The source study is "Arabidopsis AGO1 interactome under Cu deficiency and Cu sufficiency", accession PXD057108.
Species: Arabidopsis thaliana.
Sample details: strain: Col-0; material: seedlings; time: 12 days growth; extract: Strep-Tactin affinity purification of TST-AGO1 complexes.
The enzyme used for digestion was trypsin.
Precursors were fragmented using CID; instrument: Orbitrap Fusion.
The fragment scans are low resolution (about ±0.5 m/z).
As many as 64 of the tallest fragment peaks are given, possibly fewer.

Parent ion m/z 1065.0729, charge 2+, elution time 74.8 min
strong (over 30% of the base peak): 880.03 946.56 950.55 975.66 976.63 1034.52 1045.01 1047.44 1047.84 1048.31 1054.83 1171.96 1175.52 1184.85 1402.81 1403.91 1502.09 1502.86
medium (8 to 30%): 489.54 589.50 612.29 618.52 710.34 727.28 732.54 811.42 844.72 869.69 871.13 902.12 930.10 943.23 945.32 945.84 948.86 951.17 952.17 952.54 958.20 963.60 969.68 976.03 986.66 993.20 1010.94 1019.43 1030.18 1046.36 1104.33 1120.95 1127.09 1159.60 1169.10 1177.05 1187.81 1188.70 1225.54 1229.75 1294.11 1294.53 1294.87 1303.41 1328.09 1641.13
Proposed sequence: DGNDLLVSQEITLLEALTGK (good, 90%)
PTMs: none; Monoisotopic mass: 2128.1263 Da; Error: +2.3 ppm; Share of listed intensity explained: 24%; Bonds covered: 7 of 19; Precursor neutral mass: 2128.131 Da; Order not fixed by the main ion series: D1-L6, S8-Q9, E10-I11, A16-K20
Ions assigned: 489.54: y5; 618.52: y6; 844.72: y8; 945.84: y9; 1187.81: y11; 1402.81: y13; 1502.09: y14; 1184.85: b11; 1641.13: b15; 1188.70: y11 isotope; 1403.91: y13 isotope